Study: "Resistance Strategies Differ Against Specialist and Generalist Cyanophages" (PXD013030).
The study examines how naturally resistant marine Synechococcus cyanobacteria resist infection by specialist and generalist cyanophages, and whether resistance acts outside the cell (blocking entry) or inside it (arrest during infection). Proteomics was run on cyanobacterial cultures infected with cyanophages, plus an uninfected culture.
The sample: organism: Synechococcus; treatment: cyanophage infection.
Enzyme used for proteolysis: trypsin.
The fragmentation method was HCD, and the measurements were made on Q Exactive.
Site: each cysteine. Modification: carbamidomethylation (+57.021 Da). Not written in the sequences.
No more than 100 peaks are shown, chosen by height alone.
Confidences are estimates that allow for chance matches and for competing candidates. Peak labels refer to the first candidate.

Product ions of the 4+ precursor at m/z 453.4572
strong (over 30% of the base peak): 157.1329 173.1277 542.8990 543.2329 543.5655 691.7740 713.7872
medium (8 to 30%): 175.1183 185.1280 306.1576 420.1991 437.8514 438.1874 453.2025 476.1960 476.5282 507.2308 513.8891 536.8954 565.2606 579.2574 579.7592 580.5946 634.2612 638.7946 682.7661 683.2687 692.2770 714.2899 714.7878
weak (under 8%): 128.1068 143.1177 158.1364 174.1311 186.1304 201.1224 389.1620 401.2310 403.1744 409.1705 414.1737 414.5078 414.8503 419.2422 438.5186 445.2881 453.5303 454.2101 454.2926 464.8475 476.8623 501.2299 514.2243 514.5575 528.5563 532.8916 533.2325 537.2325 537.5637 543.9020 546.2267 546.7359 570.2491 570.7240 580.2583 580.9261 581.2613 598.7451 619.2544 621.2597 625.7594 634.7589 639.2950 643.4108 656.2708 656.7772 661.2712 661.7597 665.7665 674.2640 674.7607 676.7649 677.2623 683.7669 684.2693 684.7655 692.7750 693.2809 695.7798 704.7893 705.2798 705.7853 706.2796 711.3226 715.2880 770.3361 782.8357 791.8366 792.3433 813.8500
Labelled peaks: 157.13 a2+, 158.14 a2+ isotope, 175.12 y1+, 185.13 b2+, 186.13 b2+ isotope, 306.16 y2+, 403.17 y3-NH3+, 420.20 y3+, 507.23 y4+, 704.79 y13-H2O++, 705.28 y13-NH3++, 705.79 y13-NH3++ isotope, 711.32 y6+, 713.79 y13++, 714.29 y13++ isotope, 714.79 y13++ 2nd isotope, 715.29 y13++ 3rd isotope, 770.34 y14++, 813.85 y15++
Leading candidate: ALSIDAGTYVAGFSNMR + a calcium ion in place of two protons (+37.947 Da) (site open) (prob. 90%)
Measured neutral mass: 1809.800 Da